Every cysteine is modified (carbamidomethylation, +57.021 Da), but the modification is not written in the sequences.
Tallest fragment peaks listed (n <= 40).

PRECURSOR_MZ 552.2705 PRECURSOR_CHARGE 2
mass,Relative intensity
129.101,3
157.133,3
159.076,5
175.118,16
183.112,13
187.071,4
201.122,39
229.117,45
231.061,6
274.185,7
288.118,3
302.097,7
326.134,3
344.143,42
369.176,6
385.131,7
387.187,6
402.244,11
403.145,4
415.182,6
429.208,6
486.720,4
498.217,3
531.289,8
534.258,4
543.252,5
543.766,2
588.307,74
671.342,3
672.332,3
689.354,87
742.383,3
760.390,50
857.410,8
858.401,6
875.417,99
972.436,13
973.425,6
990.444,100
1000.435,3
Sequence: IDDATGEQVR - very strong
Mods: none
Calculated monoisotopic mass: 1102.5255 Da
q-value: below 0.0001
Protein match: E1 ubiquitin-activating enzyme (uba-1, Q27481)
Protein's organism: Caenorhabditis elegans
Measured neutral mass: 1102.526 Da
Order taken from the database: none
Fragment ions: {"159.076": "int TG", "175.118": "y1", "187.071": "int DA", "201.122": "a2", "229.117": "b2", "231.061": "int DD", "274.185": "y2", "288.118": "int DAT", "302.097": "int DDA", "326.134": "b3-H2O", "344.143": "b3", "387.187": "a4", "402.244": "y3", "403.145": "int DDAT", "415.182": "b4", "429.208": "y8-H2O++", "486.720": "y9-H2O++", "498.217": "b5-H2O", "531.289": "y4", "588.307": "y5", "671.342": "y6-H2O", "672.332": "y6-NH3", "689.354": "y6", "742.383": "y7-H2O", "760.390": "y7", "857.410": "y8-H2O", "875.417": "y8", "972.436": "y9-H2O", "973.425": "y9-NH3", "990.444": "y9"}

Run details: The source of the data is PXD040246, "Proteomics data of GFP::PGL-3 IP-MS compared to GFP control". The sample originates from Caenorhabditis elegans. Sample details: material: embryos; treatment: heat stress (26 °C); extract: GFP-Trap immunoprecipitation. Proteolysis: trypsin. Which instrument and fragmentation? Orbitrap Exploris 480 and HCD.